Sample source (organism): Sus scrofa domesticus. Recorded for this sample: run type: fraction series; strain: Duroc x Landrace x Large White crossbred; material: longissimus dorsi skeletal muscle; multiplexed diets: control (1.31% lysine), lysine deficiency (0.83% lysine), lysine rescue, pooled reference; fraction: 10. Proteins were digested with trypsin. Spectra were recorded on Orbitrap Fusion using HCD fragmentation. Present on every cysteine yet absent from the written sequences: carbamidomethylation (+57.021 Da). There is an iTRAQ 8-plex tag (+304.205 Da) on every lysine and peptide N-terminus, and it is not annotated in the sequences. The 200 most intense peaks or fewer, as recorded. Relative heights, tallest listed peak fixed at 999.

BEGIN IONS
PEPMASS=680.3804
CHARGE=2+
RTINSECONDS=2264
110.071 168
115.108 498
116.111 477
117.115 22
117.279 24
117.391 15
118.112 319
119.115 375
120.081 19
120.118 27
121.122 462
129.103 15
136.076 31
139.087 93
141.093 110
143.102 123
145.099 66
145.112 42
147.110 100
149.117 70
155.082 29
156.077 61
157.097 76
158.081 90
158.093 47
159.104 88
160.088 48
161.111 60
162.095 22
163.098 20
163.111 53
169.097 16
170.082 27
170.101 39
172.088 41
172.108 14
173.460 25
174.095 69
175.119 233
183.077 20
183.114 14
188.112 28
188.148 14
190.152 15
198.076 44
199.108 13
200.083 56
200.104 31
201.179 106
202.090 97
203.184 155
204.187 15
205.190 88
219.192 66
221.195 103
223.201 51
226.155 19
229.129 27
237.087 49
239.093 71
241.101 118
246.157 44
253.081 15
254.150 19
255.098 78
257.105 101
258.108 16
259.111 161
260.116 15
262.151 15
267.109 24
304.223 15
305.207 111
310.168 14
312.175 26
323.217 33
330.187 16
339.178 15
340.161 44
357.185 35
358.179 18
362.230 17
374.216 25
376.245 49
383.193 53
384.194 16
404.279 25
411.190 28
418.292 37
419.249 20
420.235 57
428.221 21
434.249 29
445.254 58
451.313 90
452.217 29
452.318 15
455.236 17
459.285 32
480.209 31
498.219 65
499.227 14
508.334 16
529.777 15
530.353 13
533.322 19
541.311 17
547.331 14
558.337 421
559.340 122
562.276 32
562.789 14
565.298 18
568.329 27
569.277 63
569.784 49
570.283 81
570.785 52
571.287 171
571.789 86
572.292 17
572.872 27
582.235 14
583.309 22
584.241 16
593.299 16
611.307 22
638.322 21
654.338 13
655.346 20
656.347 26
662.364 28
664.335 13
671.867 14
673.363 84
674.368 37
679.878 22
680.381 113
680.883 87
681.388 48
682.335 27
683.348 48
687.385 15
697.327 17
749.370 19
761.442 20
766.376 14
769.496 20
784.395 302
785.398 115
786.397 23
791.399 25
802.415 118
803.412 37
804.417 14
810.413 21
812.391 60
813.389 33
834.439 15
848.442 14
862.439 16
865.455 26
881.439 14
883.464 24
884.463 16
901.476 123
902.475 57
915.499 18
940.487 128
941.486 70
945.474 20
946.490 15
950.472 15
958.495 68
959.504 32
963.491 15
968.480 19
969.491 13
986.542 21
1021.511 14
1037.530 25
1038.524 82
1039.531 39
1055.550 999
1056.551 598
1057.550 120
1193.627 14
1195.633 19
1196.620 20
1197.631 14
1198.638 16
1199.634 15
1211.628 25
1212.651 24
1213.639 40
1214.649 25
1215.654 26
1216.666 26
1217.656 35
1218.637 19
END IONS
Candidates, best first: {"PGVEDLAQAR": "99%"}
Molecular formula: C51[13C]7H98N17[15N]O19 | Bond coverage: 8 of 9 | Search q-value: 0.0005 | Protein: Pre-B-cell leukemia homeobox interacting protein 1 (PBXIP1, A0A0B8RTE0) | Location: 176-185 | Neutral mass: 1358.746 Da
Marked peaks:
115.108	reporter ion
116.111	reporter ion
117.115	reporter ion
118.112	reporter ion
119.115	reporter ion
120.118	reporter ion
121.122	reporter ion
158.093	y1-17
175.119	y1
229.129	y2-17
246.157	y2
357.185	y3-17
374.216	y3
428.221	y4-17
445.254	y4
459.285	b2
530.353	a3
541.311	y5-17
558.337	y5
559.340	y5 isotope
655.346	y6-18
656.347	y6-17
671.867	prec-17^2
673.363	y6
674.368	y6 isotope
680.381	prec^2
680.883	prec^2 isotope
681.388	prec^2 2nd isotope
784.395	y7-18
785.398	y7-18 isotope
786.397	y7-18 2nd isotope
802.415	b5
803.412	b5 isotope
804.417	b5 2nd isotope
883.464	y8-18
884.463	y8-18 isotope
901.476	y8
902.475	y8 isotope
915.499	b6
940.487	y9-18
941.486	y9-18 isotope
958.495	y9
959.504	y9 isotope
986.542	b7